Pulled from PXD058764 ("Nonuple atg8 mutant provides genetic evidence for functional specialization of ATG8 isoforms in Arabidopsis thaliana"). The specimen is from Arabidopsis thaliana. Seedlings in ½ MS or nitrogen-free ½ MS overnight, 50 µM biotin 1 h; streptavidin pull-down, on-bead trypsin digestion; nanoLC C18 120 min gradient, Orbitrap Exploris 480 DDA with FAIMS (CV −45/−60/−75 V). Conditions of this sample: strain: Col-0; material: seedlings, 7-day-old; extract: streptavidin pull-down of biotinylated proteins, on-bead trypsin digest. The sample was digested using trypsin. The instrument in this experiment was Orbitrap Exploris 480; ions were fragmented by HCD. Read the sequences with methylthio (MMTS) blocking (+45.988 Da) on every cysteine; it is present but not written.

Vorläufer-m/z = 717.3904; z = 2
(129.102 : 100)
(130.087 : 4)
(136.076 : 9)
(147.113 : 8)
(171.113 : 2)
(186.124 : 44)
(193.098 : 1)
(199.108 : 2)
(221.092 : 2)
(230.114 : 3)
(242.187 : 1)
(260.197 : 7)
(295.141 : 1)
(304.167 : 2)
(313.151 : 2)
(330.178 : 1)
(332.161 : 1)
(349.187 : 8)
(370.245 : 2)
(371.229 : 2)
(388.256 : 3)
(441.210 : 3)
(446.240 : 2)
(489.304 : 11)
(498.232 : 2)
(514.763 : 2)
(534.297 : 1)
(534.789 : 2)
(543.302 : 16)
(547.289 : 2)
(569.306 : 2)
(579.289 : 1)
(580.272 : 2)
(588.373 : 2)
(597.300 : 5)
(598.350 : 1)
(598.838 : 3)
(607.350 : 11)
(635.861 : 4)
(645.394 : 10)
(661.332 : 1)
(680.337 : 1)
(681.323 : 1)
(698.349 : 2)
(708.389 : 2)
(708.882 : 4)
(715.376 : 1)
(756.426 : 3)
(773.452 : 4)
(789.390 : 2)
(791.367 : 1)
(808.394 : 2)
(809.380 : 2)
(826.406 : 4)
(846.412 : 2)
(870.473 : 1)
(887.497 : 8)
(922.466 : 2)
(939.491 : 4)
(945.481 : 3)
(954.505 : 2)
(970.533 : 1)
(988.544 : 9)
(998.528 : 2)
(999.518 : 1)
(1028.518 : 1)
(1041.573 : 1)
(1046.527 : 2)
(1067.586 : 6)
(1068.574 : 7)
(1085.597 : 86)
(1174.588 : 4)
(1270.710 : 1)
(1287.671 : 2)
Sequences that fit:
* YGKPTNQGVTQLK, high
Elemental formula: C63H104N18O20; Precursor error: -0.8 ppm; Share of listed intensity explained: 93%; Backbone bonds with an ion: 12 of 12; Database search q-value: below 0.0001; Measured neutral mass: 1432.766 Da; Order not fixed by the main ion series: none
Peak assignments:
y1-H2O 129.10
y10 1085.60
GK internal 186.12
y10^2+ 543.30
y4 489.30
y11^2+ 607.35
y6 645.39
immonium Y 136.08
y9 988.54
y8 887.50
y1 147.11
b3 349.19
y10-NH3 1068.57
y2 260.20
y10-H2O 1067.59
PTNQGV internal 597.30
y1-NH3 130.09
y7 773.45
b11 1174.59
y12^2+ 635.86
precursor-NH3^2+ 708.88
b9 945.48
TQ internal 230.11
y7-NH3 756.43
PTNQ internal 441.21
y3 388.26
y11-NH3^2+ 598.84
b2 221.09
y3-NH3 371.23
b4 446.24
y10-NH3^2+ 534.79
PTN internal 313.15
y5 588.37
b10 1046.53
precursor-H2O^2+ 708.39
b12 1287.67
PT-CO internal 171.11
y3-H2O 370.25
b7 789.39
PT internal 199.11
b5 547.29
PTNQG internal 498.23
b8 846.41
b10-H2O^2+ 514.76
y11-H2O^2+ 598.35
b6 661.33
y8-NH3 870.47
b3-NH3 332.16
b10-H2O 1028.52
b11-NH3^2+ 579.29
y2-H2O 242.19
y10-H2O^2+ 534.30
PTN-H2O internal 295.14
y12 1270.71
y9-H2O 970.53
a2 193.10